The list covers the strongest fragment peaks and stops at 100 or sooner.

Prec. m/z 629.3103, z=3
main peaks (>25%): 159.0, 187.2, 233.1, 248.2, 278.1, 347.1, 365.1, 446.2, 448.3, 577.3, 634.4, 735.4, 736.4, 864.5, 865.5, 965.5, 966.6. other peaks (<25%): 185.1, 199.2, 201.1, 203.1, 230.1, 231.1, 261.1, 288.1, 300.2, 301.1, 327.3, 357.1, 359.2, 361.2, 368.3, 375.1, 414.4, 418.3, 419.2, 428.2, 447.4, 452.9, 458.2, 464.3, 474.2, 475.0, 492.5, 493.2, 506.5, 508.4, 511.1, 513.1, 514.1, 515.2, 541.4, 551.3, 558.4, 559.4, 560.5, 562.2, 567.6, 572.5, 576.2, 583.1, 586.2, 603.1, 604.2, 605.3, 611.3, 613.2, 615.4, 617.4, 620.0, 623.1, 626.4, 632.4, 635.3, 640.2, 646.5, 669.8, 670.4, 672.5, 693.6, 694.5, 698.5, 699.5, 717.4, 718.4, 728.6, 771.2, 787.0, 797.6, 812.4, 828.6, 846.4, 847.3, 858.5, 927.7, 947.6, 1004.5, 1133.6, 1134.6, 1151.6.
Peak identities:
735.4: y7 or b7
159.0: imm(W)
864.5: y8
634.4: y6
965.5: y9
278.1: b2
446.2: b4-H2O
577.3: y5 or b5
448.3: y4
865.5: y8+i
248.2: y2
966.6: y9+i
365.1: b3
717.4: y7-H2O or b7-H2O
635.3: y6+i
261.1: b2-NH3
1151.6: y10 or b10
230.1: y2-H2O
464.3: b4
1004.5: b9-H2O
361.2: y3
Ranked matches:
  YNSVISAWTETGESITK: 99%
Mods: none
Molecular formula: C83H128N20O30
Theoretical neutral mass: 1884.9105 Da
Precursor error: -0.8 ppm
Cleavages seen: 9 of 16
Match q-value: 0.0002
Organism: Ruminiclostridium cellulolyticum
Measured neutral mass: 1884.909 Da

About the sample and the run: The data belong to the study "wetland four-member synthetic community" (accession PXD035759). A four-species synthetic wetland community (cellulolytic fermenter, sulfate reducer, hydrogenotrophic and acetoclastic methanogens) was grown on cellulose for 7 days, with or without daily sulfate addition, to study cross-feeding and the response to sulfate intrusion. Recorded for this sample: organism: Ruminiclostridium cellulolyticum + Desulfovibrio vulgaris + Methanospirillum hungatei + Methanosaeta concilii; strain: H10 + Hildenborough + JF-1 + GP6; material: cells (quad-culture cell pellet); medium: modified VM medium with 10 g/L cellulose. The sample was digested using trypsin. Recorded with HCD fragmentation (instrument: LTQ Orbitrap Elite). Fragment tolerance: 0.5 m/z.